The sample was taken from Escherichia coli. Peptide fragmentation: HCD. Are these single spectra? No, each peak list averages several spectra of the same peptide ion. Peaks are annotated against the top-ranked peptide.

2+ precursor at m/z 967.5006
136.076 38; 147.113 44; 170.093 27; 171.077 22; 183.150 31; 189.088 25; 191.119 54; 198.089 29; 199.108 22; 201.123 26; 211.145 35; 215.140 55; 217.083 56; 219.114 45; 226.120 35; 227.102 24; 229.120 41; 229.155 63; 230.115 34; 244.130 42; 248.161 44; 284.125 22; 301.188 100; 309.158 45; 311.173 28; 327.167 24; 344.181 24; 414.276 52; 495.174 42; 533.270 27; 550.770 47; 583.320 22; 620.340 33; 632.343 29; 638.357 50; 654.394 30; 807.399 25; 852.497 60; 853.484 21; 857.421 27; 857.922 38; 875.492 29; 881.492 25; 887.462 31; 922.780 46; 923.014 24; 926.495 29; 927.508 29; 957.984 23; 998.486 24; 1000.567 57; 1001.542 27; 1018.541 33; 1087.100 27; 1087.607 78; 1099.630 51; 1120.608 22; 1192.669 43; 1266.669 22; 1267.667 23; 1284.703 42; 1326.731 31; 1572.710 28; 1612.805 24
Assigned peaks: 147.113: y1 | 301.188: y3 | 414.276: y4 | 887.462: y8 | 1000.567: y9 | 1099.630: y10 | 1326.731: y12 | 217.083: b2 | 495.174: b4 | 189.088: a2 | 136.076: immonium Y
Interpretation: SEYDINLVIMDINLPGK 99%
Elemental formula: C86H140N20O28S
Theoretical neutral mass: 1932.9867 Da
Bond coverage: 9 of 16
Taxon: Escherichia coli